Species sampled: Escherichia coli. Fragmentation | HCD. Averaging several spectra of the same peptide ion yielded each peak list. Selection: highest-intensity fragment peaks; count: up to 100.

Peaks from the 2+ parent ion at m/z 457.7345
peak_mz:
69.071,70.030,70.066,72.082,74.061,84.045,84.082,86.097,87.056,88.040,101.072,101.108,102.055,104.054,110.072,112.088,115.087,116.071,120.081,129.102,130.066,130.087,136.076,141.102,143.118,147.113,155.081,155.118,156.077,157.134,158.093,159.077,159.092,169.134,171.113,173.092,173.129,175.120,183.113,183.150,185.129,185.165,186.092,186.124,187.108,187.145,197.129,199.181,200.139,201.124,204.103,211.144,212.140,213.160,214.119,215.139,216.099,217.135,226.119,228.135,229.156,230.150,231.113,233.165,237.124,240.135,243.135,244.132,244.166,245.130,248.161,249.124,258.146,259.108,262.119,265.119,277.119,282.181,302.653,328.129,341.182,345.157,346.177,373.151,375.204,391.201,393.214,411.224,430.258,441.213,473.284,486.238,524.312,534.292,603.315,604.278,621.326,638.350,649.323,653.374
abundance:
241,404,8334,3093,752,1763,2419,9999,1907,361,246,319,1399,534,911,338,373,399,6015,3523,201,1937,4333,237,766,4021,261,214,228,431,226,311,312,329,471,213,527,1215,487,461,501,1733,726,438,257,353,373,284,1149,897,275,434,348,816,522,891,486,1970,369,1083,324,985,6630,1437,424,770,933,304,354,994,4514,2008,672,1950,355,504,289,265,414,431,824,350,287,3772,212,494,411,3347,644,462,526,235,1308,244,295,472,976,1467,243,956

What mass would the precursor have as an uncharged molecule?
M = (m/z − 1.00728) × 2 = 913.454 Da.

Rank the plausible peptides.
EFNLYTK
Assignment confidence: 99%
Next best: none in contention

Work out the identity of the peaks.
74.061: Imm-T | 84.045: Imm-E-H2O | 84.082: Imm-K-NH3 | 86.097: Imm-L/I | 87.056: Imm-N | 101.108: Imm-K | 102.055: a1 | 120.081: Imm-F | 129.102: y1-H2O | 130.087: y1-NH3 | 136.076: Imm-Y | 147.113: y1 | 200.139: int NL-CO | 228.135: int NL | 230.150: y2-H2O | 237.124: int YT-CO | 248.161: y2 | 249.124: a2 | 259.108: b2-H2O | 262.119: int FN | 265.119: int YT | 277.119: b2 | 373.151: b3-H2O | 375.204: int FNL | 391.201: int NLY | 393.214: y6++ | 411.224: y3 | 486.238: b4-H2O | 524.312: y4 | 621.326: y5-NH3 | 638.350: y5

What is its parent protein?
Nitrite reductase (NADH) large subunit (nirB, P08201), residues 590 to 596.

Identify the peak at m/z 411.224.
That's y3 at m/z 411.224, in other words the last 3 residues (YTK), charge 1+.

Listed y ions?
y1, y2, y3, y4, y5 and y6.

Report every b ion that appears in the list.
b2.